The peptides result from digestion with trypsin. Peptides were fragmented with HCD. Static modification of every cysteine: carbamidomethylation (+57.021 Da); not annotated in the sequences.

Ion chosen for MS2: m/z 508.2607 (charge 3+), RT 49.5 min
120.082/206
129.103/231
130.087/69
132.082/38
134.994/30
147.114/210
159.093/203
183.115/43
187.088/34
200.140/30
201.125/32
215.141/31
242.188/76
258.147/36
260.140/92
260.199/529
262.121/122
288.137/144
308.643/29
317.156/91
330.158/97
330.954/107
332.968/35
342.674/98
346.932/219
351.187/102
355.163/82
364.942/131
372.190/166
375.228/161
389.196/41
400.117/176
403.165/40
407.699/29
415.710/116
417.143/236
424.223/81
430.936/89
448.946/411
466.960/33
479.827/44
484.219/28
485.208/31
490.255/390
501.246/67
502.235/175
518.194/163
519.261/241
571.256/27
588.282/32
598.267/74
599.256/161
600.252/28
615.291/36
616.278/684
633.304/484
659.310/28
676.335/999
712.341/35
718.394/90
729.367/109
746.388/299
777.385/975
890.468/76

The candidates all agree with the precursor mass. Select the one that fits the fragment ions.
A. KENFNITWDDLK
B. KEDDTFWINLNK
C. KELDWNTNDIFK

A
For the b and y ions, the match counts are 15 for A, 4 for B and 6 for C.

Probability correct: 0.99
Labelled peaks: 120.082 F immonium; 129.103 y1-H2O; 130.087 y1-NH3; 147.114 y1; 159.093 W immonium; 215.141 internal IT; 242.188 y2-H2O; 258.147 b2; 260.140 internal TW-CO; 260.199 y2; 262.121 internal NF; 288.137 internal TW; 308.643 b5-NH3++; 317.156 b5++; 330.158 y5-NH3++; 355.163 b3-NH3; 372.190 b3; 375.228 y3; 389.196 y6++; 403.165 internal TWD; 415.710 b7-NH3++; 417.143 internal WDD; 424.223 b7++; 490.255 y4; 501.246 b4-H2O; 502.235 b4-NH3; 518.194 internal TWDD; 519.261 b4; 615.291 b5-H2O; 616.278 b5-NH3; 633.304 b5; 659.310 y5-NH3; 676.335 y5; 718.394 a6; 729.367 b6-NH3; 746.388 b6; 777.385 y6; 890.468 y7